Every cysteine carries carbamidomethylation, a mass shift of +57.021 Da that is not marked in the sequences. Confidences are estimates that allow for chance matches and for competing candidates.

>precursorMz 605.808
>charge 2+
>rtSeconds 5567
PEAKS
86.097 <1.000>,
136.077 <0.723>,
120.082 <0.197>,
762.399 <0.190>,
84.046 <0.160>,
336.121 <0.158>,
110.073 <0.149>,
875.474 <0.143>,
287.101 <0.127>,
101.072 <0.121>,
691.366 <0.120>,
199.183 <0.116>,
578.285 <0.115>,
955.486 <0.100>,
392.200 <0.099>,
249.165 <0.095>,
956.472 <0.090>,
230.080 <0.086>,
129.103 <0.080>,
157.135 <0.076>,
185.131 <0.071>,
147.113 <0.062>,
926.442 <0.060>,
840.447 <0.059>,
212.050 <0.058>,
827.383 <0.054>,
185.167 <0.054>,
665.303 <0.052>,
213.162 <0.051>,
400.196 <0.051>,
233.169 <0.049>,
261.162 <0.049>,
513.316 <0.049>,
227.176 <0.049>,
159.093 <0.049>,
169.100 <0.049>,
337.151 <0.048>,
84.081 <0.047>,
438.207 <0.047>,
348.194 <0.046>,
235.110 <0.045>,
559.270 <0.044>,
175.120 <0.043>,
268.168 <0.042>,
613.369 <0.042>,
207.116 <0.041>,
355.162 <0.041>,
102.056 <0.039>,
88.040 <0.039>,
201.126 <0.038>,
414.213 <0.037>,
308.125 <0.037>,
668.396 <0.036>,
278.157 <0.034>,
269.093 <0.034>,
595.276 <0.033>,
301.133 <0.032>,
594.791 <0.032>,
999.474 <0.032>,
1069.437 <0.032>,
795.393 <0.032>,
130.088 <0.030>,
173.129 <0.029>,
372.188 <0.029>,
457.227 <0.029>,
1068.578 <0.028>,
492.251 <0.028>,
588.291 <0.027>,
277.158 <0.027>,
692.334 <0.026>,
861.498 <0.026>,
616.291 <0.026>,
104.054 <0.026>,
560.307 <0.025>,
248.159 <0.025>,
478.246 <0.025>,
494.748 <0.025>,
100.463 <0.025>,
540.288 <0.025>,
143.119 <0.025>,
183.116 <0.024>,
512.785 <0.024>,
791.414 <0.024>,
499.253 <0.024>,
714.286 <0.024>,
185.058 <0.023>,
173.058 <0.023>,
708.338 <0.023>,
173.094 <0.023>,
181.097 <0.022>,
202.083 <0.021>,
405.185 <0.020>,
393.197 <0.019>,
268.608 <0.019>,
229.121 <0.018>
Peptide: DGYLALWNMK (almost certain)
PTMs: none
Chemical formula: C56H83N13O15S
Theoretical neutral mass: 1209.5852 Da
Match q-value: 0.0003
From protein: Protein ELYS (AHCTF1, Q8WYP5)
Location: 241-250
Cleavage: one end was not made by the enzyme
Stretches of unproven order: D1-G2
Peaks accounted for:
mz,ion
84.081,imm(K-NH3)
86.097,imm(L/I)
88.040,a1
104.054,imm(M)
129.103,y1-H2O
130.088,y1-NH3
136.077,imm(Y)
147.113,y1
157.135,int(LA-CO)
159.093,imm(W)
173.058,b2
185.131,int(LA)
277.158,int(YL)
278.157,y2
301.133,int(WN)
308.125,a3
336.121,b3
348.194,int(YLA)
392.200,y3
578.285,y4
691.366,y5
762.399,y6
875.474,y7

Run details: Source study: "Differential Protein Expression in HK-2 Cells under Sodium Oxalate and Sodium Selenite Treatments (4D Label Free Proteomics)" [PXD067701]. The analysed material came from Homo sapiens. Sample details: strain: HK-2; material: cells; treatment: sodium oxalate. Proteins were cut into peptides with trypsin. The spectra come from Q Exactive, and fragmentation was by HCD.